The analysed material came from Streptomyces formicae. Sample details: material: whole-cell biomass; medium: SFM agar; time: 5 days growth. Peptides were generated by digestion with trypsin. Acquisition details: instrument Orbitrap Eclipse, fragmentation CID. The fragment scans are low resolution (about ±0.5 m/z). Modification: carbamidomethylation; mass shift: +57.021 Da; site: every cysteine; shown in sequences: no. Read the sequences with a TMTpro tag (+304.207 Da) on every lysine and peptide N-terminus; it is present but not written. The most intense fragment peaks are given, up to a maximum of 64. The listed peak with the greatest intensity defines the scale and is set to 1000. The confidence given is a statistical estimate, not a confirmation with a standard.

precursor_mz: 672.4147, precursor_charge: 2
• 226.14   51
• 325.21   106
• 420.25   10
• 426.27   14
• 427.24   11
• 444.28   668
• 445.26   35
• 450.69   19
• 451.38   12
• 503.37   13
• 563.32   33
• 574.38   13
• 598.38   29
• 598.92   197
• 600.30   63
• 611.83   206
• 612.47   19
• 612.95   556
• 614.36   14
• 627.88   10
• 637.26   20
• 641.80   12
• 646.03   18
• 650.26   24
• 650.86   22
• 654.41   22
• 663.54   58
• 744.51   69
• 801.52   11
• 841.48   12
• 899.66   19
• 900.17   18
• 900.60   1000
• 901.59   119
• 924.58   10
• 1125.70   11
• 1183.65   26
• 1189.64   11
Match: VVAGIGVPQVT (confidence 0.99)
Mods: only the fixed ones; Formula: C55[13C]7H107N13[15N]2O17; Matched intensity: 58%; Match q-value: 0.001; Observed mass: 1342.815 Da; Residues the ladder does not order: V1-V2, G4-I5, P8-Q9, V10-T11
Fragment assignments:
• 226.14   51 <unassigned>
• 325.21   106 <unassigned>
• 420.25   10 <unassigned>
• 426.27   14 <unassigned>
• 427.24   11 <unassigned>
• 444.28   668 <y4>
• 445.26   35 <y4 isotope>
• 450.69   19 <unassigned>
• 451.38   12 <unassigned>
• 503.37   13 <b2>
• 563.32   33 <unassigned>
• 574.38   13 <b3>
• 598.38   29 <unassigned>
• 598.92   197 <unassigned>
• 600.30   63 <y6>
• 611.83   206 <unassigned>
• 612.47   19 <unassigned>
• 612.95   556 <unassigned>
• 614.36   14 <unassigned>
• 627.88   10 <unassigned>
• 637.26   20 <unassigned>
• 641.80   12 <unassigned>
• 646.03   18 <unassigned>
• 650.26   24 <unassigned>
• 650.86   22 <unassigned>
• 654.41   22 <unassigned>
• 663.54   58 <precursor-H2O++>
• 744.51   69 <b5>
• 801.52   11 <b6>
• 841.48   12 <unassigned>
• 899.66   19 <unassigned>
• 900.17   18 <unassigned>
• 900.60   1000 <b7>
• 901.59   119 <b7 isotope>
• 924.58   10 <unassigned>
• 1125.70   11 <b9>
• 1183.65   26 <unassigned>
• 1189.64   11 <unassigned>